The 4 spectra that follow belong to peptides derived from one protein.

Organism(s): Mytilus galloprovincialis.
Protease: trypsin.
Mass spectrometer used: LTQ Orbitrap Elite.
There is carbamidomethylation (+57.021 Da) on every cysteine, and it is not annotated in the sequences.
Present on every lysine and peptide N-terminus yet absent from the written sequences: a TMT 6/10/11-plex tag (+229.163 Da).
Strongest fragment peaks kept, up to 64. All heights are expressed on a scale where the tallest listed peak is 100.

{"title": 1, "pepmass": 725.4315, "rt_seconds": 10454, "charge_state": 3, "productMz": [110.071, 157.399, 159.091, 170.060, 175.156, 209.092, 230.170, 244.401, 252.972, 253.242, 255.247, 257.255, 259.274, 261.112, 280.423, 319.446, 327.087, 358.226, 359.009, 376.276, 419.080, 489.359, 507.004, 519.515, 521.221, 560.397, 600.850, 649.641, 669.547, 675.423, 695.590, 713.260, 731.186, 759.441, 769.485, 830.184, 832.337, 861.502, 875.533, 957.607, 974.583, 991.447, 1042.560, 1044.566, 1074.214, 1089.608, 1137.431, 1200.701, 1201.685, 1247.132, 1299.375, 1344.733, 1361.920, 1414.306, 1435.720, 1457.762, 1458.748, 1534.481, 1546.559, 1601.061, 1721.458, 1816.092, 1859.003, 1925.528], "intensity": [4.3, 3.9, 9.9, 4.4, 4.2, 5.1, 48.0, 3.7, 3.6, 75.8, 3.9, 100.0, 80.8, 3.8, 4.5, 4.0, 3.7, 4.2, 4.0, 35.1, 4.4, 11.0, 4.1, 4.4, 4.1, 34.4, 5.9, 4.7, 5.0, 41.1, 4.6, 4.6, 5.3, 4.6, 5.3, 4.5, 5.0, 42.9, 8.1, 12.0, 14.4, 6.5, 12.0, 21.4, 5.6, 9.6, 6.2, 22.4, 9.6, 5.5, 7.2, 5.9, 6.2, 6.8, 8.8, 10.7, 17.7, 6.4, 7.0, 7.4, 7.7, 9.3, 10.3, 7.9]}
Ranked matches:
1. QKELQDIWDALK [99%]
Annotated peaks:
159.091 imm(W)
230.170 intact tag
358.226 b1
376.276 y1
489.359 y2
560.397 y3
600.850 b6^2
675.423 y4
861.502 y5
957.607 b4
974.583 y6
1089.608 y7
1200.701 b6

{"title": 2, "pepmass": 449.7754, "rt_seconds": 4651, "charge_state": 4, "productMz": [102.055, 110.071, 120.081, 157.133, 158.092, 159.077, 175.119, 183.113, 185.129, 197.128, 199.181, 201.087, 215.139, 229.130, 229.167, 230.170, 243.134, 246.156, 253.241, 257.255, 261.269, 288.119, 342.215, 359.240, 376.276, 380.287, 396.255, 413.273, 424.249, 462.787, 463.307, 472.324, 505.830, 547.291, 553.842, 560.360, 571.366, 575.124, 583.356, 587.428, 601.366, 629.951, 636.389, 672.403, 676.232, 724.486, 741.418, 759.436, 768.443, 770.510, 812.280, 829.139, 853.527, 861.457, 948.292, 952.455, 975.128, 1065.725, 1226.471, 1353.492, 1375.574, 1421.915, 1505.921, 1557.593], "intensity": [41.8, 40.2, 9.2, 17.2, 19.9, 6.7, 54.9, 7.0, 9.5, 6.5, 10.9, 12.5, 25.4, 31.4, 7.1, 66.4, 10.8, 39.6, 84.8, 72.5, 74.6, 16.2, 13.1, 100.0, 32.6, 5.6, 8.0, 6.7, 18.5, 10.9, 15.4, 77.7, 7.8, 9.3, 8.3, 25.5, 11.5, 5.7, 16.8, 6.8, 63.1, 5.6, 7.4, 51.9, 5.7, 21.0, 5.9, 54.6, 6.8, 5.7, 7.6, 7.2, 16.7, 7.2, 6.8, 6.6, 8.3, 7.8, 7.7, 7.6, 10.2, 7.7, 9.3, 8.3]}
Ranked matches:
1. KHEAISAEILAR [99%]
Annotated peaks:
102.055 imm(E)
110.071 imm(H)
157.133 AI-28 internal
158.092 y1-17
159.077 SA internal
175.119 y1
185.129 AI internal
201.087 EA internal
215.139 EI-28 internal
229.130 y2-17
230.170 intact tag
243.134 EI internal
246.156 y2
288.119 SAE internal
342.215 y3-17
359.240 y3
462.787 b4^2
472.324 y4
553.842 b6-18^2
583.356 y5-18
587.428 b1
601.366 y5
672.403 y6
724.486 b2
741.418 y7-18
759.436 y7
853.527 b3

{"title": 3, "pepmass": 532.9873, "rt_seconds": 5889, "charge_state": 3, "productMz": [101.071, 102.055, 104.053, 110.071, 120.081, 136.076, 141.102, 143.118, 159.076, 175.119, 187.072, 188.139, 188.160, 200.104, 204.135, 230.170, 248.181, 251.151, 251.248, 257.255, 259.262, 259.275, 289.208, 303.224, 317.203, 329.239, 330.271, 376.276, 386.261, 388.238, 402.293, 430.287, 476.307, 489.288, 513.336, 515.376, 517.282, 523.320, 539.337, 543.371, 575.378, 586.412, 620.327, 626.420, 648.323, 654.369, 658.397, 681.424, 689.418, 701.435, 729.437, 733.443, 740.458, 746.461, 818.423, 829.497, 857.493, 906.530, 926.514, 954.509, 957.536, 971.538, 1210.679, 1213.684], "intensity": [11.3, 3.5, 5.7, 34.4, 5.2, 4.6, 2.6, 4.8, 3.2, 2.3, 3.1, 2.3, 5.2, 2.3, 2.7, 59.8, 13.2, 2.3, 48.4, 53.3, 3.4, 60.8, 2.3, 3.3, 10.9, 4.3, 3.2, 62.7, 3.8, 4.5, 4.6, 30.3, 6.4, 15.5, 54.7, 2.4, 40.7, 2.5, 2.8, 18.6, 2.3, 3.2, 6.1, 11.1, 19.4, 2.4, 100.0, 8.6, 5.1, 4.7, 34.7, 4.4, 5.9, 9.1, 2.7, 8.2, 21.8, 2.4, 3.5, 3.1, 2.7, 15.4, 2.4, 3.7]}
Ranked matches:
1. SLIDAQNLHK [99%]
Annotated peaks:
101.071 imm(Q)
110.071 imm(H)
159.076 DA-28 internal
187.072 DA internal
200.104 AQ internal
230.170 intact tag
251.151 LH internal
289.208 a1
317.203 b1
376.276 y1
402.293 a2
430.287 b2
513.336 y2
515.376 a3
543.371 b3
626.420 y3
658.397 b4
701.435 a5
729.437 b5
740.458 y4
829.497 a6
857.493 b6
954.509 b7-17
971.538 b7

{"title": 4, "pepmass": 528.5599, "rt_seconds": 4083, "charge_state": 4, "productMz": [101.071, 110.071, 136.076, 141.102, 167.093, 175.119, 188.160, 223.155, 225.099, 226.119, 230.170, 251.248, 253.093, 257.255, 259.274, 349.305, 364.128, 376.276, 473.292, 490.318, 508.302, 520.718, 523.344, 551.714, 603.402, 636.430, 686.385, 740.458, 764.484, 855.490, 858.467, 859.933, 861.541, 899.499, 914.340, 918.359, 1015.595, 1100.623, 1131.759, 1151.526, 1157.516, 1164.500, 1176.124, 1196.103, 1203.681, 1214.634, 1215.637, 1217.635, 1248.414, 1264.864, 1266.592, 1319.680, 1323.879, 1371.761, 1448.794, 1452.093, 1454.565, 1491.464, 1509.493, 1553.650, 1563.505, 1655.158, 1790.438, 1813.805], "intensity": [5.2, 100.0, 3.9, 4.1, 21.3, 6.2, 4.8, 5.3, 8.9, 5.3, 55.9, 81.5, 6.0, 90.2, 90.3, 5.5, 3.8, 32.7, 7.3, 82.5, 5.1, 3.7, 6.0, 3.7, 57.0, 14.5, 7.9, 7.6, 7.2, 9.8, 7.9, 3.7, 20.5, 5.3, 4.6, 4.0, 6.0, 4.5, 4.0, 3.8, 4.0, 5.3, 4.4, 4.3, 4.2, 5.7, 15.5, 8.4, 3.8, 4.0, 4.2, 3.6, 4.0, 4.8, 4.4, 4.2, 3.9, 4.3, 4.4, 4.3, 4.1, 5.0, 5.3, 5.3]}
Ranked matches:
1. KAQDNLQDHLNK [99%]
Annotated peaks:
101.071 imm(Q)
110.071 imm(H)
230.170 intact tag
376.276 y1
473.292 y2-17
490.318 y2
508.302 b5^2
603.402 y3
686.385 b8^2
740.458 y4
855.490 y5
1015.595 b5
1371.761 b8

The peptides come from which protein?
Spectrin beta (MGAL_10B018928, A0A8B6F9T9).